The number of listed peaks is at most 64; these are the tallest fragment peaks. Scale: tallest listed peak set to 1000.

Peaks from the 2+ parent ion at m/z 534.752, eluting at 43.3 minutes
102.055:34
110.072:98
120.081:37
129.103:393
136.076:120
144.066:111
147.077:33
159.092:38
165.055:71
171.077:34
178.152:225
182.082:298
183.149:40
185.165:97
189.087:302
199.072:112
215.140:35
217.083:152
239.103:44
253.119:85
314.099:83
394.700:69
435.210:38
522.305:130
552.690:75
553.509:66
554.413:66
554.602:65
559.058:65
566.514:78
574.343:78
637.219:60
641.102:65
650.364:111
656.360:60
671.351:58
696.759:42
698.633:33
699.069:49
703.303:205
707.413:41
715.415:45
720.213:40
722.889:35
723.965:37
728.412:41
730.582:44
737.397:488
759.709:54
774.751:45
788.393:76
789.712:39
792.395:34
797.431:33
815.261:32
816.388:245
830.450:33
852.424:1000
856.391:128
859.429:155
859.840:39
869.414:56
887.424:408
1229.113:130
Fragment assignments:
182.082 y1
253.119 y2
522.305 y4
650.364 y5
737.397 y6
852.424 y7
217.083 b2
703.303 b6
816.388 b7
887.424 b8
199.072 b2-H2O
314.099 b3-H2O
869.414 b8-H2O
435.210 b8-H2O(2+)
189.087 a2
788.393 a7
859.429 a8
136.076 Imm-Y
Rank 1: DTDSQRLAY (confidence 0.99)
Mods: none
Intensity explained: 57%
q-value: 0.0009
Source protein: Transcription factor E2F1 (E2F1, Q01094)
Protein positions: 237-245
Organism: Homo sapiens
Neutral mass: 1067.489 Da
Residues the ladder does not order: D1-T2

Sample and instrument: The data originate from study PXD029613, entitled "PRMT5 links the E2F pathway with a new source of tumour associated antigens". Sample origin: Homo sapiens. Recorded for this sample: strain: HCT116; material: colon cancer cells. These are peptides measured without any protease digest. Acquisition was done on Orbitrap Fusion Lumos.